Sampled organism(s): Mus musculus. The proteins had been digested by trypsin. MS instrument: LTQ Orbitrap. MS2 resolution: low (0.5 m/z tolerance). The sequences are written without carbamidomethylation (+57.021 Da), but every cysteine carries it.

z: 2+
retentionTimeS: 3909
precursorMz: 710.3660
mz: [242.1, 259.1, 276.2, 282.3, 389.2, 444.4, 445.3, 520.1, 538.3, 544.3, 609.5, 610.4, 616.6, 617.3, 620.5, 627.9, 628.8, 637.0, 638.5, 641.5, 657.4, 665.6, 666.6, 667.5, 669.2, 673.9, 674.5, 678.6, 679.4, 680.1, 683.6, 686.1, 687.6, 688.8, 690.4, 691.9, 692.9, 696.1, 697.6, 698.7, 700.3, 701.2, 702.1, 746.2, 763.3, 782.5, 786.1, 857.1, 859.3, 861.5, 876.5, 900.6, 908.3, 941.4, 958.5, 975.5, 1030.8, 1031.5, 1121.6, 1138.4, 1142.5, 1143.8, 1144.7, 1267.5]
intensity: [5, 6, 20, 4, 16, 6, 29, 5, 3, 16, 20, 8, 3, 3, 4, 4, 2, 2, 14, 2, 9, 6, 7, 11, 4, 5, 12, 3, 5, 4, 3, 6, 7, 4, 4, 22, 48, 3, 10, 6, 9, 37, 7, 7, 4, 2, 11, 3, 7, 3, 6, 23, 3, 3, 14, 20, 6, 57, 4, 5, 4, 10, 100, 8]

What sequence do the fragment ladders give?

With m/z 710.3660 and charge 2+, the precursor has a neutral mass of 1418.717 Da.

Reading the y ions from the C-terminus, with water plus a proton (19.018) as the start:
y(n) 282.3: +263.3 = a gap (residues unknown)
y(n) 445.3: +163.0 = Y
y(n) 544.3: +99.0 = V
y(n) 657.4: +113.1 = L/I
y(n) 900.6: +243.2 = a mass that would fit D + K/Q, or E + N, or G + W, or R + S
y(n) 1031.5: +130.9 = M
y(n) 1144.7: +113.2 = L/I
Final y -> MH+: 275.0 = a mass that would fit C(+57.02) + D, or F + K/Q, or K/Q + M(+15.99)

The b series goes from the N-terminus, and its starting value is a proton (1.007):
b2 276.2: +275.2 = a mass that would fit C(+57.02) + D, or F + K/Q, or K/Q + M(+15.99)
b3 389.2: +113.0 = L/I
b4 520.1: +130.9 = M
b6 763.3: +243.2 = a mass that would fit D + K/Q, or E + N, or G + W, or R + S
b7 876.5: +113.2 = L/I
b8 975.5: +99.0 = V
b9 1138.4: +162.9 = Y
b10 1267.5: +129.1 = E
Step from the last b ion to MH+ less water: 134.2 = a gap (residues unknown)

Together the steps give <gap 275.2>LM<gap 243.2>LVYE<gap 134.2>, with each open stretch written as its mass. Read L as L or I.

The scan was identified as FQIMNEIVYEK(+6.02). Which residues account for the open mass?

275.2 Da is FQ, whose residues add up to 275.127.
243.2 Da is NE, whose residues add up to 243.086.
134.2 Da is K(+6.02), whose residues add up to 134.115.
The whole peptide comes to 1418.721 Da, against 1418.717 measured.

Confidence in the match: 99%
Fragment matches:
* 259.1 = b2-NH3
* 276.2 = b2
* 282.3 = y2
* 389.2 = b3
* 445.3 = y3
* 520.1 = b4
* 544.3 = y4
* 617.3 = b5-NH3
* 637.0 = y10 2+
* 657.4 = y5
* 701.2 = prec-H2O 2+
* 746.2 = b6-NH3
* 763.3 = b6
* 859.3 = b7-NH3
* 876.5 = b7
* 900.6 = y7
* 958.5 = b8-NH3
* 975.5 = b8
* 1031.5 = y8
* 1121.6 = b9-NH3
* 1138.4 = b9
* 1144.7 = y9
* 1267.5 = b10